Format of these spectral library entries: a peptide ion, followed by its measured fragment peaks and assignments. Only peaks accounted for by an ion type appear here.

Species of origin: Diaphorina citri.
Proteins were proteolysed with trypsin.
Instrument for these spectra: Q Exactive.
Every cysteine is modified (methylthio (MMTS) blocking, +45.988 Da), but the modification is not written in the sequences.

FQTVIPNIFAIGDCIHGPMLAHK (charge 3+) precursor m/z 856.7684
259.108: 25% b_2-NH3
276.134: 100% b_2
284.171: 19% y_2
314.206: 13% internal TVI
325.186: 62% internal IPN
355.208: 15% y_3
359.171: 75% b_3-H2O
377.182: 29% b_3
458.241: 36% b_4-H2O
472.256: 24% internal PNIF
476.254: 14% b_4
543.292: 19% internal PNIFA
571.323: 15% b_5-H2O
753.412: 44% y_7
890.467: 22% y_8
990.486: 89% y_18 2+
1324.602: 50% y_12
1437.681: 22% y_13
1508.719: 22% y_14
1655.794: 23% y_15
1656.796: 26% y_15 13C
Match confidence: 99%

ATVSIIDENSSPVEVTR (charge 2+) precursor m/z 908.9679
155.082: 5% b_2-H2O
173.092: 12% b_2
173.129: 6% internal TV-CO
175.118: 11% y_1
183.114: 3% internal TV-H2O
187.107: 5% internal VS
201.123: 14% internal TV
229.116: 4% internal ID
254.149: 25% b_3-H2O
272.160: 5% b_3
276.166: 11% y_2
341.182: 46% b_4-H2O
359.193: 19% b_4
375.233: 18% y_3
444.279: 5% a_5
454.268: 33% b_5-H2O
472.276: 10% b_5
504.281: 7% y_4
567.354: 6% b_6-H2O
700.404: 40% y_6
787.435: 23% y_7
874.458: 24% y_8
988.495: 27% y_9
1099.529: 6% b_11-H2O
1100.530: 7% b_11-NH3
1117.544: 39% b_11
1215.554: 9% y_11-NH3
1232.576: 99% y_11
1328.642: 9% y_12-NH3
1345.662: 100% y_12
1458.758: 9% y_13
1545.764: 15% y_14
Match confidence: 99%

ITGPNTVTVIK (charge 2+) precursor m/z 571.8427
84.081: 10% Imm-K-NH3
86.097: 100% Imm-L/I
129.102: 11% y_1-H2O
147.113: 26% y_1
159.077: 7% internal TG
187.143: 36% a_2
215.138: 16% b_2
254.148: 10% b_3-H2O
359.267: 7% y_3
436.264: 18% y_8 2+
460.310: 12% y_4
464.775: 7% y_9 2+
660.437: 9% y_6
774.476: 9% y_7
928.547: 19% y_9
1029.603: 9% y_10
Match confidence: 99%

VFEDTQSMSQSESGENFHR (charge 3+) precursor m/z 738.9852
175.119: 27% y_1
189.087: 7% internal DT-CO
191.085: 5% internal SM-CO
198.088: 6% internal QS-H2O
199.072: 9% internal DT-H2O
216.098: 10% internal QS
217.083: 9% internal DT
219.079: 5% internal SM
219.149: 100% a_2
230.113: 11% internal TQ
245.078: 4% internal ED
247.144: 32% b_2
249.123: 11% internal FE-CO
277.118: 17% internal FE
299.135: 7% internal TQS-H2O
312.177: 10% y_2
317.146: 5% internal TQS
327.130: 6% internal DTQ-H2O
345.139: 10% internal DTQ
392.143: 11% internal FED
432.174: 8% internal DTQS
459.246: 17% y_3
573.288: 11% y_4
587.256: 7% y_10-NH3 2+
630.765: 5% y_11-NH3 2+
639.277: 11% y_11 2+
748.316: 16% y_13 2+
759.358: 21% y_6
803.835: 8% y_14-NH3 2+
804.333: 11% y_14-NH3 2+ 13C
846.382: 55% y_7
853.866: 8% y_15-H2O 2+
862.875: 9% y_15 2+
863.376: 11% y_15 2+ 13C
911.384: 10% y_16-H2O 2+
911.868: 9% y_16-NH3 2+
920.380: 13% y_16 2+
975.426: 15% y_8
975.896: 12% y_17-H2O 2+
984.896: 21% y_17 2+
1062.454: 46% y_9
1190.517: 18% y_10
1277.549: 50% y_11
1408.601: 8% y_12
1495.635: 16% y_13
1496.640: 20% y_13 13C
Match confidence: 99%